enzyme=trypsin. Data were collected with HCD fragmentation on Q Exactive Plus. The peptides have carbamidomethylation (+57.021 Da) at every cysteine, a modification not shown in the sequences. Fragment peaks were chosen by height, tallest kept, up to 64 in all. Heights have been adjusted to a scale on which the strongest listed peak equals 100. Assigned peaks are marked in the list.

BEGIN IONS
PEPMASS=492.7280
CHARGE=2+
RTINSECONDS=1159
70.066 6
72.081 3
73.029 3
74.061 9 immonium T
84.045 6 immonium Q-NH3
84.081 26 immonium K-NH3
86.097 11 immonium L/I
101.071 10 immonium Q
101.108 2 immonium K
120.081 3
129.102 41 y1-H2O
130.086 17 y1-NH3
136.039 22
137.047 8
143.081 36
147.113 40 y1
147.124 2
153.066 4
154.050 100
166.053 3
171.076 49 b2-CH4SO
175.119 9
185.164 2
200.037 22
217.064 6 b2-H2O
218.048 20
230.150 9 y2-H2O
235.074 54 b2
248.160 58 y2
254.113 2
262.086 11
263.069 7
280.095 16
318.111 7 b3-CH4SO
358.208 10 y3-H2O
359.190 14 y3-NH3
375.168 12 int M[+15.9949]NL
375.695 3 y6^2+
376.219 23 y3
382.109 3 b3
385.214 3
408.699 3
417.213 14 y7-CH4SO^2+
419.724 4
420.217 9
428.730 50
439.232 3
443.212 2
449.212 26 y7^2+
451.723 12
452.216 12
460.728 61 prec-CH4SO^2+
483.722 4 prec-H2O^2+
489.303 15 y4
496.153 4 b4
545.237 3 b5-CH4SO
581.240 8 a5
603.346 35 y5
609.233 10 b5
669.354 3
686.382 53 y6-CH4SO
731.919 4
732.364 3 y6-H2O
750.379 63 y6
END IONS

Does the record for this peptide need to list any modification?
Yes, record oxidation on M2 and oxidation on M3.

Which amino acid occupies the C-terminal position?
Lysine, symbol K.

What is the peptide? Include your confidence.
SM[+15.9949]M[+15.9949]NLQTK
Conf.: 99%